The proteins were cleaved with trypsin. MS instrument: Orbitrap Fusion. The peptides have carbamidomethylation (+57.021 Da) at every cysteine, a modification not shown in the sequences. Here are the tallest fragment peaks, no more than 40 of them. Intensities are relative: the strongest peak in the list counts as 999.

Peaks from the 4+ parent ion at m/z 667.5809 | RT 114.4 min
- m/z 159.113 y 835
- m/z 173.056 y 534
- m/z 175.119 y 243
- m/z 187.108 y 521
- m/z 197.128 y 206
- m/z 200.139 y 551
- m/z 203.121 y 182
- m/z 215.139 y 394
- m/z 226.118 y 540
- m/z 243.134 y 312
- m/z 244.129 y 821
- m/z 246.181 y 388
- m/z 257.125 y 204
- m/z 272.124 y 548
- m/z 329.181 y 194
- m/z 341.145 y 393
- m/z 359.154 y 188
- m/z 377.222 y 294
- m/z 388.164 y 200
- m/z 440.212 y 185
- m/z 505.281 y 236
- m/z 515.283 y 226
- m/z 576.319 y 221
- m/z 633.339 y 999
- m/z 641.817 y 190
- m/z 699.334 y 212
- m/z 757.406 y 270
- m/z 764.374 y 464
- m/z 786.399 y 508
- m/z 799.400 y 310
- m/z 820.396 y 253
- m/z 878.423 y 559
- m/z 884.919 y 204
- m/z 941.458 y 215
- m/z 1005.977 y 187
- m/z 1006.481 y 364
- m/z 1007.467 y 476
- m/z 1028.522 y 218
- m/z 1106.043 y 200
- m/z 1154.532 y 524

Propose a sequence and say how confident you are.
{"DGVSVAKEIELEDKFENMGAQMVK": "99%"}

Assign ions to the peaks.
159.11 → internal VS-CO
173.06 → b2
187.11 → internal VS
200.14 → internal AK
215.14 → internal EI-CO
243.13 → internal EI
244.13 → a3
246.18 → y2
257.13 → internal GAQ
272.12 → b3
329.18 → b7++
341.15 → b4-H2O
359.15 → b4
377.22 → y3
388.16 → internal MGAQ
440.21 → b5-H2O
505.28 → y4
576.32 → y5
633.34 → y6
641.82 → y11++
699.33 → y12++
764.37 → y7
786.40 → b8
799.40 → y21+++
820.40 → y14++
878.42 → y8
884.92 → y15++
941.46 → y16++
1005.98 → y17++
1006.48 → y17++ M+1
1007.47 → y9
1028.52 → b10
1154.53 → y10

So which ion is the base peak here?
The ion y6 gives the peak at m/z 633.339; it corresponds to the last 6 residues (GAQMVK), charge 1+.

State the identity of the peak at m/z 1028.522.
m/z 1028.522: b10, the first 10 residues (DGVSVAKEIE), charge 1+.

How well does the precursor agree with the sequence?
The computed m/z is 667.5806; the error is therefore +0.5 ppm.